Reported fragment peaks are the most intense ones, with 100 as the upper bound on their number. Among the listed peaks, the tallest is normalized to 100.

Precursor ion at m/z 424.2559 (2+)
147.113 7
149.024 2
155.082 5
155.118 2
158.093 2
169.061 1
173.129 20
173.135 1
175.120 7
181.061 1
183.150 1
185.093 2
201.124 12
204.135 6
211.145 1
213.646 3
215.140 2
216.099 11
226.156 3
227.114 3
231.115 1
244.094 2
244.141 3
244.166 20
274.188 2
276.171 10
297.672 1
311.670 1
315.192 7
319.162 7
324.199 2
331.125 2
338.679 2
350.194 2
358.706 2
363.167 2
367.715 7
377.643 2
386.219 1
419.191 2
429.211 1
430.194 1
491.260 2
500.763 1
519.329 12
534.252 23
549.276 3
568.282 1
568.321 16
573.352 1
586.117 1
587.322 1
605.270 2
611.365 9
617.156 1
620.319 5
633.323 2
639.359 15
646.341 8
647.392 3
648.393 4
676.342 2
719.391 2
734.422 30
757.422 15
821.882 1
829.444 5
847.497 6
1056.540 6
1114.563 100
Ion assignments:
| m/z | ion |
|---|---|
| 147.113 | y1 |
| 244.166 | y2 |
| 519.329 | y4 |
| 647.392 | y5 |
| 324.199 | y5 2+ |
| 734.422 | y6 |
| 367.715 | y6 2+ |
| 201.124 | b2 |
| 226.156 | y2-H2O |
| 358.706 | y6-H2O 2+ |
| 587.322 | b5-NH3 |
| 173.129 | a2 |
| 491.260 | int SQKF |
Ranked matches:
1) LSQKFPK	favoured
Observed mass: 846.497 Da

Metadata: Material from Mus musculus was analysed. Recorded for this sample: material: RNA pull-down eluate from differentiated neuronal cell lysate; extract: desthiobiotinylated RNA affinity purification. Digested with trypsin. Which instrument? Q Exactive HF. Note that fragments of known charge are reported as if singly charged.